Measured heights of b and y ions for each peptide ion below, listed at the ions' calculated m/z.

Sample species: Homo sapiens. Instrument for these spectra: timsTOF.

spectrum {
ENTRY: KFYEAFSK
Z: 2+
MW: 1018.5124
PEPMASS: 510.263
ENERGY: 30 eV
|Ion m/z|height|annotation|
|:---|:---|:---|
|234.145|19|y2+|
|276.171|11|b2+|
|381.213|13|y3+|
|452.250|19|y4+|
|568.277|10|b4+|
|581.293|18|y5+|
|639.314|11|b5+|
|744.356|100|y6+|
|786.382|13|b6+|
|873.414|6|b7+|
|891.425|39|y7+|
}

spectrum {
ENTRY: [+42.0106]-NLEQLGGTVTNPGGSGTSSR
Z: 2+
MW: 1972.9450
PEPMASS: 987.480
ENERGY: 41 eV
|Ion m/z|height|annotation|
|:---|:---|:---|
|399.187|74|b3+|
|527.246|46|b4+|
|640.330|81|b5+|
|697.352|51|b6+|
|708.327|52|y8+|
|754.373|41|b7+|
|805.380|66|y9+|
|855.421|49|b8+|
|919.423|100|y10+|
|1020.470|92|y11+|
|1055.537|48|b10+|
|1119.539|26|y12+|
|1169.580|39|b11+|
|1334.630|40|y15+|
}

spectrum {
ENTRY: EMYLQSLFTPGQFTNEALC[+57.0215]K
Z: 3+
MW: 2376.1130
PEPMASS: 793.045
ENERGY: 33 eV
|Ion m/z|height|annotation|
|:---|:---|:---|
|418.203|54|y7++|
|537.238|27|b4+|
|632.803|55|y11++|
|665.296|34|b5+|
|683.327|72|y12++|
|734.350|39|y6+|
|752.328|22|b6+|
|835.398|30|y7+|
|865.412|48|b7+|
|920.949|100|y16++|
|982.466|46|y8+|
|1113.529|33|b9+|
|1167.546|47|y10+|
|1264.599|37|y11+|
|1267.603|32|b11+|
}

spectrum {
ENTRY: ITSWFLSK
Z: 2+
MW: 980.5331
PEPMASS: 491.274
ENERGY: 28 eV
|Ion m/z|height|annotation|
|:---|:---|:---|
|234.145|28|y2+|
|347.229|16|y3+|
|494.297|27|y4+|
|635.319|17|b5+|
|680.377|52|y5+|
|748.403|26|b6+|
|767.409|65|y6+|
|868.456|100|y7+|
}

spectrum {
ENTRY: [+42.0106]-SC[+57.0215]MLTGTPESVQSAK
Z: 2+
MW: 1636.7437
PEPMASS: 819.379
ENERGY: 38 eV
|Ion m/z|height|annotation|
|:---|:---|:---|
|290.081|89|b2+|
|421.121|89|b3+|
|532.309|70|y5+|
|534.205|31|b4+|
|619.341|53|y6+|
|635.253|82|b5+|
|692.274|55|b6+|
|793.322|58|b7+|
|845.436|100|y8+|
|946.484|47|y9+|
|1003.505|38|y10+|
|1104.553|55|y11+|
|1217.637|67|y12+|
|1348.678|40|y13+|
}

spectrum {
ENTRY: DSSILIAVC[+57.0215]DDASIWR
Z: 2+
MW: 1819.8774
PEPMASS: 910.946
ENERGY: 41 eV
|Ion m/z|height|annotation|
|:---|:---|:---|
|403.182|100|b4+|
|516.266|93|b5+|
|561.314|98|y4+|
|632.352|60|y5+|
|959.487|79|b9+|
|1121.504|62|y9+|
|1192.542|29|y10+|
|1305.626|38|y11+|
|1418.710|59|y12+|
}